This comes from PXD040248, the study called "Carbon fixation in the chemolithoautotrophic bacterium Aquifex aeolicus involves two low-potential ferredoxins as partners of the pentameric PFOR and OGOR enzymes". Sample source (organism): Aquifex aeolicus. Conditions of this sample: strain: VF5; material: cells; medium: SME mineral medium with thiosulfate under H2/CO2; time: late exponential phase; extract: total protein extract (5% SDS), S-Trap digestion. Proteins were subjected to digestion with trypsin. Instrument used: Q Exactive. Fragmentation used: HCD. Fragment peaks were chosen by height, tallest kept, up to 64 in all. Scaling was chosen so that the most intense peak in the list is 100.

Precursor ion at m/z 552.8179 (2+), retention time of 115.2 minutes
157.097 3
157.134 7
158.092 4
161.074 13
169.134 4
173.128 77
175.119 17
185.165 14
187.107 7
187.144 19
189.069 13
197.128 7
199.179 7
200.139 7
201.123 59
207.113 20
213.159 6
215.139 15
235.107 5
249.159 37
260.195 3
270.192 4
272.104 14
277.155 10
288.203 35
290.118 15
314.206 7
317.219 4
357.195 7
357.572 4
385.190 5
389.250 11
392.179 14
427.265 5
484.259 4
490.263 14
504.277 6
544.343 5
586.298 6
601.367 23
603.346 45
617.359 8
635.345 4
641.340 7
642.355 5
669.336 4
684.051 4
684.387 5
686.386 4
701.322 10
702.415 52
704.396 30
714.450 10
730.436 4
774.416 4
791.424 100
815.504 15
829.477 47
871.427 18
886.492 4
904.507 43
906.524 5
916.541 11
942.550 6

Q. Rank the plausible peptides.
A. SLISSLDLTR (high, 99%)

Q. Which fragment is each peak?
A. 175.119 (y1); 389.250 (y3); 504.277 (y4); 617.359 (y5); 704.396 (y6); 791.424 (y7); 904.507 (y8); 201.123 (b2); 314.206 (b3); 158.092 (y1-NH3); 686.386 (y6-H2O); 886.492 (y8-H2O); 173.128 (a2); 187.144 (internal LT-CO); 197.128 (internal LT-H2O); 215.139 (internal LT)
Probably co-isolated: YLDIGGGLGIK/2 at m/z 553.32, with 260.195 (y2); 277.155 (b2); 317.219 (y3); 392.179 (b3); 544.343 (y6); 601.367 (y7); 714.450 (y8); 829.477 (y9)